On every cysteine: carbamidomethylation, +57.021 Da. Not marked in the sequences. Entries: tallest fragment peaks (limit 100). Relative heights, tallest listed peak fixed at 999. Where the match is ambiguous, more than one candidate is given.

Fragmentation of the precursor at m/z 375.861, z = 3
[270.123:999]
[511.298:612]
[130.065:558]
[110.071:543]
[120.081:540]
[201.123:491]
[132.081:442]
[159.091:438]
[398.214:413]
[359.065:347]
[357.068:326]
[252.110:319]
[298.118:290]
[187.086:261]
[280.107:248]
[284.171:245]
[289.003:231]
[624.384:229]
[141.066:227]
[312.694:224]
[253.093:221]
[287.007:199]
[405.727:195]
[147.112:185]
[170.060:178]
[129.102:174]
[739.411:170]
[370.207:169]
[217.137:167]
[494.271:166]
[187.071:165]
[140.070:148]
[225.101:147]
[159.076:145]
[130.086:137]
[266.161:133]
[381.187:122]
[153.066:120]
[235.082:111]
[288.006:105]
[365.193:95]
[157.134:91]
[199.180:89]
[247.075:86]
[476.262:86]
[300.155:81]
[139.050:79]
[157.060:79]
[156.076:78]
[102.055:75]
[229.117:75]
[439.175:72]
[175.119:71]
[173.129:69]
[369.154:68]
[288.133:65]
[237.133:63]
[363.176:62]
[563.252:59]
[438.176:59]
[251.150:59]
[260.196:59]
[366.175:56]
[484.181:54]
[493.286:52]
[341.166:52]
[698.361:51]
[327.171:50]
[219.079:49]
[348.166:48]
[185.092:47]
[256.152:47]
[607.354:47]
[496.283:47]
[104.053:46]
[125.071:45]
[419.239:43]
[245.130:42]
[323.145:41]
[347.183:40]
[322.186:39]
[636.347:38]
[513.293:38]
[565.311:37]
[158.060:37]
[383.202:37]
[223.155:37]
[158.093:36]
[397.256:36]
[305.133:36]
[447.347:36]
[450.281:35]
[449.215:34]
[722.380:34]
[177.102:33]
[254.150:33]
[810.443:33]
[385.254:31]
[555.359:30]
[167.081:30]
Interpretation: EWADILNHK (0.99)
Modified residues: none | Formula: C51H76N14O15 | Theoretical neutral mass: 1124.5615 Da | Explained intensity: 36% | Species: Homo sapiens | Observed mass: 1124.561 Da
Marked peaks: y4 511.298, Imm-H 110.071, Imm-W 159.091, y3 398.214, b2-H2O 298.118, y2 284.171, y5 624.384, y5++ 312.694, y7++ 405.727, y1 147.112, y1-H2O 129.102, y6 739.411, y6++ 370.207, y4-NH3 494.271, y1-NH3 130.086, y2-H2O 266.161, y3-NH3 381.187, int. LNH 365.193, int. ADI 300.155, a1 102.055, b3-H2O 369.154, a2 288.133, b4-H2O 484.181, y4-H2O 493.286, y4++ 256.152, y5-NH3 607.354, y6-NH3 722.380, y7 810.443

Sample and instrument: Source organism: Homo sapiens. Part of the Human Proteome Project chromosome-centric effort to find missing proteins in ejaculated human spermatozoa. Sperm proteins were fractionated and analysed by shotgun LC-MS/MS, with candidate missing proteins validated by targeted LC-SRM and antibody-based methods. Protease used: trypsin. MS/MS fragmentation: HCD.